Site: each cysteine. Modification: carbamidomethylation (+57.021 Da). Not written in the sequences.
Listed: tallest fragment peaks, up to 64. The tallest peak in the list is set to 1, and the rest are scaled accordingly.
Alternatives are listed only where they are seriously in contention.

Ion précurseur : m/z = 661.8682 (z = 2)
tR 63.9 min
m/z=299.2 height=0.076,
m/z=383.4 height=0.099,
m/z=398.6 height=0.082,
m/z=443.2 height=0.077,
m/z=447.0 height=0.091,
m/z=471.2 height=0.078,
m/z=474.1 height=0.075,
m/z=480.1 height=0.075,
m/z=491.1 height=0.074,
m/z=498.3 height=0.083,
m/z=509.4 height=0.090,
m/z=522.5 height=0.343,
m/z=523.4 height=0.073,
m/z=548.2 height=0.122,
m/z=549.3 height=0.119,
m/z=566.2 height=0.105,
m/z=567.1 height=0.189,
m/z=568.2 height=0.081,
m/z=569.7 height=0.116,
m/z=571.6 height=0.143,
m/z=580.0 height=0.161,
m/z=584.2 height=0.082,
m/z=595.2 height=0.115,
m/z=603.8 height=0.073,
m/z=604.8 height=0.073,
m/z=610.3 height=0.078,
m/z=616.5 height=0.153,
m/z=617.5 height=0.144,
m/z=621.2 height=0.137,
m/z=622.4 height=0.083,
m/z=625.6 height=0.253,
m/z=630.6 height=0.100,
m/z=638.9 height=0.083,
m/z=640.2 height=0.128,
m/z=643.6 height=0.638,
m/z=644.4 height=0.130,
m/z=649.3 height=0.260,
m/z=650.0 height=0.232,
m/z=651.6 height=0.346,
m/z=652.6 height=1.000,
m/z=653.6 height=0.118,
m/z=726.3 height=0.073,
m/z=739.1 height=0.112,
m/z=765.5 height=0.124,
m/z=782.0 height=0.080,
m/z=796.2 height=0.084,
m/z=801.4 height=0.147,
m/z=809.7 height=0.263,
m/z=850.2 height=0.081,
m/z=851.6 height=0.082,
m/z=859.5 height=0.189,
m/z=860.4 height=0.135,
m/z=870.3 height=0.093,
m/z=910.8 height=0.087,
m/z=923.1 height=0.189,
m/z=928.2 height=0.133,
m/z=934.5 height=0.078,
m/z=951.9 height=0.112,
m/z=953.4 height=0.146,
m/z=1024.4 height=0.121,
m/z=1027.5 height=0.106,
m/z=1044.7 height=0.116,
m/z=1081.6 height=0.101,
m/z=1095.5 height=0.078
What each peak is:
y3	383.4
y8	953.4
y10	1095.5
b3	299.2
b5	471.2
b6	584.2
a5	443.2
parent-H2O++	652.6
Peptide call: NLAATLQDIETK[Label:13C(6)]
Confidence in the match: 99%
Chemical formula: C50[13C]6H97N15O21
Precursor error: +2.5 ppm
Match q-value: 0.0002
Protein's organism: Mus musculus
Measured neutral mass: 1321.722 Da

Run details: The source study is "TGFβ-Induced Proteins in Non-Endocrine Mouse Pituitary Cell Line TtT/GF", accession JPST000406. The sample derives from Mus musculus. Conditions of this sample: strain: TtT/GF; material: cultured cells; silac mix: vehicle (light) and SB431542 TGFβ receptor I inhibitor (heavy); fraction: fraction 4. For digestion, trypsin was used. Mass spectrometer used: LTQ Orbitrap. Low-resolution MS/MS; allow 0.5 m/z on fragment masses.